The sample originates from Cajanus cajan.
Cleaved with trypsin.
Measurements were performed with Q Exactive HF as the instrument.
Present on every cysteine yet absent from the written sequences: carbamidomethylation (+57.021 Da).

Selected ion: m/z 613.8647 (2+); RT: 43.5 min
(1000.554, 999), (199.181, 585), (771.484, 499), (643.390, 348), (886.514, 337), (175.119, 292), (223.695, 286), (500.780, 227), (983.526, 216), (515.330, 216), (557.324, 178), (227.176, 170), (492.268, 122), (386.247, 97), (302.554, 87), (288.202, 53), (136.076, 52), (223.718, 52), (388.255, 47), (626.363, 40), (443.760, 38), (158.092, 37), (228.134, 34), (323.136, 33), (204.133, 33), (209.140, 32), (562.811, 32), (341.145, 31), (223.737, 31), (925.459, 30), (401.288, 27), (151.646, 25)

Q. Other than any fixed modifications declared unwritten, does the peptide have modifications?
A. No.

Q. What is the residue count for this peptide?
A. 10 residues.

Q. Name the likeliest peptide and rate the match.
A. IINDKQNLLR (0.99)

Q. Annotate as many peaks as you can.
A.
158.092 → y1-NH3
175.119 → y1
199.181 → a2
227.176 → b2
228.134 → internal IN
288.202 → y2
386.247 → y6²⁺
401.288 → y3
443.760 → y7²⁺
492.268 → y8-NH3²⁺
500.780 → y8²⁺
515.330 → y4
557.324 → y9²⁺
626.363 → y5-NH3
643.390 → y5
771.484 → y6
886.514 → y7
983.526 → y8-NH3
1000.554 → y8

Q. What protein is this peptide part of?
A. Lipoxygenase (KK1_043046, A0A151R074), residues 380 to 389.

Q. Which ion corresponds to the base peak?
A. The signal at m/z 1000.554 corresponds to y8, namely the last 8 residues (NDKQNLLR), charge 1+.

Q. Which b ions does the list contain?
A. b2.

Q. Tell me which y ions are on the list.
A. y1, y2, y3, y4, y5, y6, y7, y8 and y9.